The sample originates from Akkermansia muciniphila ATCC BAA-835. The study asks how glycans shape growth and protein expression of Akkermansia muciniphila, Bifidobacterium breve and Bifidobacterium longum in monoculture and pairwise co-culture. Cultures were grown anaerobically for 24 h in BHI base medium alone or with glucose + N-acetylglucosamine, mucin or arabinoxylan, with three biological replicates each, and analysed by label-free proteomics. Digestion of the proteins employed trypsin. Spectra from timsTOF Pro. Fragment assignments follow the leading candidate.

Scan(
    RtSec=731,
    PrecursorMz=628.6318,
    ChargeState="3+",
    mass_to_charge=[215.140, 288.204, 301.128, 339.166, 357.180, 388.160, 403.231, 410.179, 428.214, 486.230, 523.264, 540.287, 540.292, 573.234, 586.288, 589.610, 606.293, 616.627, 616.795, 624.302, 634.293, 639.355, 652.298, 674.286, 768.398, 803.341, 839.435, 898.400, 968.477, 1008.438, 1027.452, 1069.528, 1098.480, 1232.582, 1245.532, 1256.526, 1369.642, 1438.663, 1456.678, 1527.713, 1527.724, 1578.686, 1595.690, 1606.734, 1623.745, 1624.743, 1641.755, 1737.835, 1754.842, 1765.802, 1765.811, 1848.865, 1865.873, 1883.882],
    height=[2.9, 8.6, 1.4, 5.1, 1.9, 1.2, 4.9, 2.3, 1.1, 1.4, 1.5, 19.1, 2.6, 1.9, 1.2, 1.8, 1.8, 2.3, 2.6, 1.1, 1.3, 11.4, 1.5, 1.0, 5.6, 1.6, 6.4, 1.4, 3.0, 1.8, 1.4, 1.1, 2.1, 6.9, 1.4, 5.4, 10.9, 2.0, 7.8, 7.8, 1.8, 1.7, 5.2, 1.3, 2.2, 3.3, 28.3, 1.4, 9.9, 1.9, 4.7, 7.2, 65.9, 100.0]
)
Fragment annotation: y2 +LR at 288.20 | y3 +D at 403.23 | y4 +H at 540.29 | y5 +V at 639.36 | y6 +E at 768.40 | y7 +A at 839.44 | y8 +E at 968.48 | y9 +T at 1069.53 | y10 +Y at 1232.58 | y10²⁺ at 616.80 | y11 +H at 1369.64 | y12 +S at 1456.68 | y13 +A at 1527.72 | y14 +N at 1641.76 | y15 +L at 1754.84 | b3 +ELN at 357.18 | b4 +A at 428.21 | b6 +SH at 652.30 | b11 at 1245.53 | y4-NH3 at 523.26 | y12-H2O at 1438.66 | y14-H2O at 1623.75 | y14-NH3 at 1624.74 | y15-NH3 at 1737.84 | b3-H2O at 339.17 | b6-H2O at 634.29 | b8-H2O at 898.40 | b9-H2O at 1027.45 | b10-H2O at 1098.48 | b14-H2O at 1578.69 | a2 at 215.14 | precursor at 1883.88 | int HY at 301.13 | int SHY at 388.16 | int NASH at 410.18
Candidate: ELNASHYTEAEVHDLR
Conf.: high, 99%
Calculated monoisotopic mass: 1882.8810 Da | Error: -3.9 ppm | Backbone bonds with an ion: 14 of 15 | Taxon: Akkermansia muciniphila | Precursor neutral mass: 1882.874 Da | Order not shown by the fragments: L15-R16